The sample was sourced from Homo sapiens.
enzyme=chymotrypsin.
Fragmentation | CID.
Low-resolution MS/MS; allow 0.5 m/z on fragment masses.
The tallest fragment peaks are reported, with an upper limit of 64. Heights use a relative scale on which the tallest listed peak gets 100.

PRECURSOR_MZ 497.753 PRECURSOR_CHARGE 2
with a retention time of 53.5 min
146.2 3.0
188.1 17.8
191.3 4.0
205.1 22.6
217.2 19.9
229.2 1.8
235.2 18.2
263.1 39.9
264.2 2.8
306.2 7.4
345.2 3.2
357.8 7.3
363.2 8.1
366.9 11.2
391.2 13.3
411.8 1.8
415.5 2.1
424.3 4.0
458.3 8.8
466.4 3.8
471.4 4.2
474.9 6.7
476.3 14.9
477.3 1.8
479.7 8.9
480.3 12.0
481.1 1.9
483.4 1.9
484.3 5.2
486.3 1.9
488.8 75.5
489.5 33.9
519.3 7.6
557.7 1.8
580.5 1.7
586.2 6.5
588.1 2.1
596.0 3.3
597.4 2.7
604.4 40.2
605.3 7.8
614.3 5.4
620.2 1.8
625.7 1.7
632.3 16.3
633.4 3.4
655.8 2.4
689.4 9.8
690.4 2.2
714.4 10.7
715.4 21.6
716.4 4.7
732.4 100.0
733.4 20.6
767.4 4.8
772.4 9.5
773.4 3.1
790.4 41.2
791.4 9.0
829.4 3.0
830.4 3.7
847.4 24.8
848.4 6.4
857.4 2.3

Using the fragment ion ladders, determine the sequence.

Since the precursor at m/z 497.753 has charge 2+, its neutral mass is 993.491 Da.

From a start of water plus a proton (19.018), the y ions read from the C-terminal end:
y1 205.1: +186.1 = W
y2 306.2: +101.1 = T
y4 476.3: +170.1 = possibly A + V, or G + L/I (order not shown)
y5 604.4: +128.1 = K/Q
y6 732.4: +128.0 = K/Q
y7 847.4: +115.0 = D
From the final y ion to the full peptide (MH+): 147.1 = F

b ladder, read from the N-terminal end, beginning with a proton (1.007):
b2 263.1: +262.1 = possibly D + F, or D + M(+15.99), or M + M, or V + Y (order not shown)
b3 391.2: +128.1 = K/Q
b4 519.3: +128.1 = K/Q
b5 632.3: +113.0 = L/I
b6 689.4: +57.1 = G
b7 790.4: +101.0 = T
MH+ - H2O - last b ion: 186.1 = W

Calculated mass 993.492 Da; matched peptide FDQKLGTW. These steps cannot tell L from I or K from Q.

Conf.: 99%
Matched peaks: y1-NH3 188.1, y1 205.1, a2 235.2, b2 263.1, y2 306.2, y3 or a3 363.2, y6++ 366.9, b3 391.2, y7++ 424.3, y4-H2O 458.3, y4 476.3, y4 iso1 477.3, parent-H2O++ 488.8, b4 519.3, y5 604.4, y5 iso1 605.3, b5-H2O 614.3, b5 632.3, b5 iso1 633.4, b6 689.4, b6 iso1 690.4, y6-H2O 714.4, y6-NH3 715.4, y6-NH3 iso1 716.4, y6 732.4, y6 iso1 733.4, b7-H2O 772.4, b7 790.4, b7 iso1 791.4, y7-H2O 829.4, y7-NH3 830.4, y7 847.4, y7 iso1 848.4